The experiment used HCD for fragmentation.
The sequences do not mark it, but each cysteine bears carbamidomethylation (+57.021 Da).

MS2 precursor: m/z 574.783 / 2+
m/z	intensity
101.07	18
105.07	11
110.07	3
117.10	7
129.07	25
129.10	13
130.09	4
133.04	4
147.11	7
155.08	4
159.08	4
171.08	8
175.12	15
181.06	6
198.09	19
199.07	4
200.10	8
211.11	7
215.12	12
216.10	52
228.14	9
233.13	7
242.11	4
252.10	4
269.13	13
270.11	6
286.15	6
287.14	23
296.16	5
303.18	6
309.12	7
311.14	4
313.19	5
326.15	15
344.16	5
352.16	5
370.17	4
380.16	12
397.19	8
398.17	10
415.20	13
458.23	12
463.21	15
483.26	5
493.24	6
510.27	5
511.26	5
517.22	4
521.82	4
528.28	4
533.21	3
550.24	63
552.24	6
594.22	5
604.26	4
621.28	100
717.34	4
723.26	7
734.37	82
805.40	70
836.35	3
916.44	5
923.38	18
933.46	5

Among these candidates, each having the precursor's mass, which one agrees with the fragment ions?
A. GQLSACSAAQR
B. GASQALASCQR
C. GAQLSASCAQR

(B)

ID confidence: high, 99%
Marked peaks: {"101.07": "a2", "129.07": "b2", "133.04": "Imm-C(cam)", "159.08": "int. AS", "175.12": "y1", "198.09": "b3-H2O", "200.10": "int. QA", "216.10": "b3", "269.13": "int. ASQ-H2O", "286.15": "y2-NH3", "287.14": "int. ASQ", "303.18": "y2", "313.19": "int. QAL", "326.15": "b4-H2O", "344.16": "b4", "397.19": "b5-H2O", "398.17": "b5-NH3", "415.20": "b5", "458.23": "y8-H2O^2", "463.21": "y3", "510.27": "b6-H2O", "511.26": "b6-NH3", "528.28": "b6", "533.21": "y4-NH3", "550.24": "y4", "604.26": "y5-NH3", "621.28": "y5", "717.34": "y6-NH3", "734.37": "y6", "805.40": "y7", "916.44": "y8-NH3", "933.46": "y8"}